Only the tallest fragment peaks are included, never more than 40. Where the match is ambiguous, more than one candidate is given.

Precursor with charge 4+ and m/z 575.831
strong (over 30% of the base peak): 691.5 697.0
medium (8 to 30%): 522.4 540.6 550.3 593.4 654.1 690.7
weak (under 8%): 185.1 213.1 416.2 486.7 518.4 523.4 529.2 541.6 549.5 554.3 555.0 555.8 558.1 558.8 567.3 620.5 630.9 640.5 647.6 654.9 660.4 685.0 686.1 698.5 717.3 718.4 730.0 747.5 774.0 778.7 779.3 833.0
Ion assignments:
ion	m/z
y18+++	697.0
y18-H2O+++	690.7
y9++	522.4
y17+++	654.1
y12++	717.3
y11++	660.4
b2	213.1
y13++	774.0
Matches:
1) LVQTKAILNYIASKYNLYGK - near certain
Chemical formula: C108H174N26O29
Explained intensity: 49%
Cleavages seen: 6 of 19
Observed mass: 2299.295 Da

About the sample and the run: Sample conditions: material: liver. The peptides result from digestion with trypsin. Fragmentation | CID. The fragment scans are low resolution (about ±0.5 m/z).